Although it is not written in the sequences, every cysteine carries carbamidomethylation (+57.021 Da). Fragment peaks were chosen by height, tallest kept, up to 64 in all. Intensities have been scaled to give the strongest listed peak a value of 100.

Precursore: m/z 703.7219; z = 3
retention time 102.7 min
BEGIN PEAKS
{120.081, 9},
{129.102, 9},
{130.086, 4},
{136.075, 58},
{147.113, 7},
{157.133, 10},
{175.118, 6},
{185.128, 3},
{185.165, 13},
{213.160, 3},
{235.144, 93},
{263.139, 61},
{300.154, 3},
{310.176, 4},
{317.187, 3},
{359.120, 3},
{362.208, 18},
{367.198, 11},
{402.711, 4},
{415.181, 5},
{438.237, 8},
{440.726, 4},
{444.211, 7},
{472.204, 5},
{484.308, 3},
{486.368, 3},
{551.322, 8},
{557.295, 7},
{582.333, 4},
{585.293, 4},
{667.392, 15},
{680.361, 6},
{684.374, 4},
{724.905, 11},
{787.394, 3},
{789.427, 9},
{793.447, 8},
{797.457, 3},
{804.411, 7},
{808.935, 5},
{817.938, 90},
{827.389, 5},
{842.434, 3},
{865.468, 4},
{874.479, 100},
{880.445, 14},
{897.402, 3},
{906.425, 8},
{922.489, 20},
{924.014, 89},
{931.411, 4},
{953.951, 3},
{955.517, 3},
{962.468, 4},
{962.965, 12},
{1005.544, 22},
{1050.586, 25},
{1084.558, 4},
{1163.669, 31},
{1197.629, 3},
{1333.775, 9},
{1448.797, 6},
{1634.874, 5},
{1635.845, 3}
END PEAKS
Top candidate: VYVIGEDGILKELELAGYK (confidence 99%)
Chemical formula: C98H157N21O30
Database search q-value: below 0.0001
From protein: Phosphoglycolate phosphatase 1A (KIW84_033377, A0A9D5AZV8)
Residues: 169-187
Neutral mass: 2108.144 Da
Residues the ladder does not order: G8-I9
Peaks accounted for:
147.11  y1
310.18  y2
367.20  y3
438.24  y4
551.32  y5
680.36  y6
793.45  y7
922.49  y8
1050.59  y9
1163.67  y10
582.33  y10^2+
1333.78  y12
667.39  y12^2+
1448.80  y13
724.91  y13^2+
789.43  y14^2+
1634.87  y15
817.94  y15^2+
874.48  y16^2+
924.01  y17^2+
1005.54  y18^2+
263.14  b2
362.21  b3
129.10  y1-H2O
130.09  y1-NH3
808.94  y15-H2O^2+
865.47  y16-H2O^2+
235.14  a2
157.13  internal LA-CO
185.13  internal LA
185.17  internal VI-CO
213.16  internal VI
300.15  internal IGE
359.12  internal GEDG
415.18  internal IGED
136.08  imm(Y)

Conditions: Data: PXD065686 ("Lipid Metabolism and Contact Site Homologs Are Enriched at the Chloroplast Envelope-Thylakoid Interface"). The sample derives from Lathyrus oleraceus. Sample details: material: chloroplast membrane fraction; extract: sucrose gradient membrane fraction, in-gel tryptic digest. Proteins were proteolysed with trypsin. These spectra were measured on Orbitrap Eclipse.